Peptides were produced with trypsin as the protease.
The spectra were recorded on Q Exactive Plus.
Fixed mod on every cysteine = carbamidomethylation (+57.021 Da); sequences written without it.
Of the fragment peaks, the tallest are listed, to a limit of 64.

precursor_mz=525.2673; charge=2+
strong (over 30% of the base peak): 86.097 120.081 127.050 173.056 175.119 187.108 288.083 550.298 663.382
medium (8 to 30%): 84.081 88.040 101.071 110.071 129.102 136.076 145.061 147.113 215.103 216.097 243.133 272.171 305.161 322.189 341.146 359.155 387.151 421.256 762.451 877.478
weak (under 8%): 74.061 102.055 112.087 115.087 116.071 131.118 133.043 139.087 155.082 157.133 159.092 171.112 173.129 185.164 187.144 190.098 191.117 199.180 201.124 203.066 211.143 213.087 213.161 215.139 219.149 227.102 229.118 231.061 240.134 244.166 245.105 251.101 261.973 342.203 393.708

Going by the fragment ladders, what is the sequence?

Precursor m/z = 525.2673, charge = 2+, neutral mass = 1048.520 Da.

y series read C-terminus first; origin at water plus a proton (19.018):
y1 175.119: +156.101 = R
y2 322.189: +147.070 = F
y3 421.256: +99.067 = V
y4 550.298: +129.042 = E
y5 663.382: +113.084 = L/I
y6 762.451: +99.069 = V
y7 877.478: +115.027 = D
Remaining mass between the last y ion and MH+: 172.05 = perhaps D + G (order unknown)

The b series is read from the N-terminus and starts from a proton (1.007):
b2 173.056: +172.049 = perhaps D + G (order unknown)
b3 288.083: +115.027 = D
b4 387.151: +99.068 = V

Partial sequence: <172.049>DVLEVFR. I and L are not distinguished.

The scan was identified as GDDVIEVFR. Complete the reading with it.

The gap of 172.049 is GD, calculated 172.048.
The peptide's calculated mass is 1048.519 Da.

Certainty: 99%
Ions assigned: y5 at 663.382; b3 at 288.083; imm(L/I) at 86.097; y4 at 550.298; b2 at 173.056; y1 at 175.119; imm(F) at 120.081; internal DV-CO at 187.108; y3 at 421.256; y2-NH3 at 305.161; a2 at 145.061; y6 at 762.451; a4 at 359.155; internal IE at 243.133; y2 at 322.189; y7 at 877.478; internal DV at 215.103; imm(D) at 88.040; b4 at 387.151; internal DD at 231.061; internal VIE at 342.203; internal EV-CO at 201.124; imm(E) at 102.055; imm(R-NH3) at 112.087; internal IE-CO at 215.139; internal VI-CO at 185.164; internal VI at 213.161; internal EV at 229.118; internal DD-CO at 203.066